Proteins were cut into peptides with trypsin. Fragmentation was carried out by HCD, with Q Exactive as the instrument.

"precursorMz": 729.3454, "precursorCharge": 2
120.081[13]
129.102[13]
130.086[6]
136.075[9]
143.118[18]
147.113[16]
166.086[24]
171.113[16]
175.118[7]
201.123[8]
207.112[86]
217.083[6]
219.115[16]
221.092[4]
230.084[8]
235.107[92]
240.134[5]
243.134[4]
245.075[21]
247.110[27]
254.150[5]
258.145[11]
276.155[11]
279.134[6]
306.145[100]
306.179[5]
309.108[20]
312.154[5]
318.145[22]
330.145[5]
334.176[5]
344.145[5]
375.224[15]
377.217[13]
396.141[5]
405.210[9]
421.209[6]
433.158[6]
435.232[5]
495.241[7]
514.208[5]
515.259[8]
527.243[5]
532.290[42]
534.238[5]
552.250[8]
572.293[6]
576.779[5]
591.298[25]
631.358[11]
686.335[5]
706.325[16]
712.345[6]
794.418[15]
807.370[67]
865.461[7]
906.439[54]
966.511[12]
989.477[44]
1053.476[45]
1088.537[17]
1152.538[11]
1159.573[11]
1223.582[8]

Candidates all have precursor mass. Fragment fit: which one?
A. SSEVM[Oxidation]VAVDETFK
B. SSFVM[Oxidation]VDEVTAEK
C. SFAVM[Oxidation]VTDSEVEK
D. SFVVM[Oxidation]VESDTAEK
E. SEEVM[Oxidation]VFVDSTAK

SFAVM[Oxidation]VTDSEVEK, labeled C. Count of matched b and y ions: 2 for A, 3 for B, 16 for C, 5 for D and 2 for E.

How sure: very high
Identified fragments: imm F = 120.081; y1-18 = 129.102; y1-17 = 130.086; int(AV-28) = 143.118; y1 = 147.113; int(AV) = 171.113; int(VT) = 201.123; a2 = 207.112; int(TD) = 217.083; int(VM[Oxidation]-28) = 219.115; b2 = 235.107; int(VM[Oxidation]) = 247.110; y2-18 = 258.145; y2 = 276.155; b3 = 306.145; int(AVM[Oxidation]) = 318.145; y3 = 375.224; a4 = 377.217; b4 = 405.210; int(TDSE) = 433.158; y9-64^2 = 495.241; y9^2 = 527.243; b5-18 = 534.238; b5 = 552.250; y10^2 = 576.779; y5 = 591.298; y6 = 706.325; y7 = 807.370; y8 = 906.439; y9-64 = 989.477; y9 = 1053.476; y10 = 1152.538; y11 = 1223.582